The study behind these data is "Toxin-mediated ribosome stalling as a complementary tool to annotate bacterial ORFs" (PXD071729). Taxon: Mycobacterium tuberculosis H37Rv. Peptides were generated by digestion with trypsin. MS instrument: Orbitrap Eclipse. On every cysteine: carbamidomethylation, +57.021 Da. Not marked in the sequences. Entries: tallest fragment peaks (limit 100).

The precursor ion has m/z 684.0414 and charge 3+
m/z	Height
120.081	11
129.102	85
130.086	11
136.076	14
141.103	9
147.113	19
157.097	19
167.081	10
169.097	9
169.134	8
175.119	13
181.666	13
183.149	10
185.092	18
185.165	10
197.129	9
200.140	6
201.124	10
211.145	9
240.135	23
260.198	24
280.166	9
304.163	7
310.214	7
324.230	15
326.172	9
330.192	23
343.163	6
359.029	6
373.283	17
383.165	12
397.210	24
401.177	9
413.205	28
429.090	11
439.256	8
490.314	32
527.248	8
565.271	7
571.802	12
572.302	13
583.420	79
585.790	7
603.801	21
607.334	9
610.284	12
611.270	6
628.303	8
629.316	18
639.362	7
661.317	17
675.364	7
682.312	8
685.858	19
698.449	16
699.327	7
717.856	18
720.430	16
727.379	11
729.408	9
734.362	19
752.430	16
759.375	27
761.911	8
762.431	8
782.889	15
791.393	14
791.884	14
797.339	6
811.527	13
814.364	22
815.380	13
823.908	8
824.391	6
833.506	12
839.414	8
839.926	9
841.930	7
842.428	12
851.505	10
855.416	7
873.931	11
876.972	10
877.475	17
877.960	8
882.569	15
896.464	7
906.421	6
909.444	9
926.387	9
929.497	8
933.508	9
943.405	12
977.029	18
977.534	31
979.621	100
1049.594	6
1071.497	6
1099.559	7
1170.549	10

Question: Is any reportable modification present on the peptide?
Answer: No modifications to list.

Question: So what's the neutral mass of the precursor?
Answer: The m/z less the proton mass (1.00728), all multiplied by 3, is 2049.102 Da.

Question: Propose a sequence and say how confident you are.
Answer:
1. PSLDNTADEKPAIDPILLK - 0.99

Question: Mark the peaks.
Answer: [(979.621, "y9"), (129.102, "y1-18"), (583.420, "y5"), (490.314, "y9^2"), (977.534, "y18^2 M+1"), (413.205, "b4"), (260.198, "y2"), (397.210, "int. PAID"), (814.364, "b8"), (734.362, "b14^2"), (147.113, "y1"), (157.097, "a2"), (185.092, "b2"), (977.029, "y18^2"), (877.475, "y16^2 M+1"), (373.283, "y3"), (698.449, "y6"), (324.230, "int. PIL"), (882.569, "y8"), (782.889, "b15^2"), (811.527, "y7"), (610.284, "b6-18"), (943.405, "b9"), (130.086, "y1-17"), (876.972, "y16^2"), (167.081, "b2-18"), (201.124, "int. SL"), (183.149, "int. PI-28"), (211.145, "int. PI"), (169.097, "int. PA"), (933.508, "y17^2"), (280.166, "b3-18"), (926.387, "b9-17"), (141.103, "int. PA-28"), (326.172, "int. IDP"), (439.256, "int. IDPI"), (682.312, "b7-17"), (527.248, "b5"), (628.303, "b6"), (762.431, "y14^2"), (839.414, "b16^2"), (699.327, "b7"), (1071.497, "b10"), (343.163, "int. LDN"), (611.270, "b6-17"), (797.339, "b8-17")]

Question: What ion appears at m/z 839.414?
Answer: The annotation at m/z 839.414 is b16^2, which stands for the first 16 residues (PSLDNTADEKPAIDPI), charge 2+.

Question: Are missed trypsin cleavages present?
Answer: Zero.

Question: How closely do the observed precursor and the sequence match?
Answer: Theoretical m/z = 684.0404, thus error = +1.5 ppm.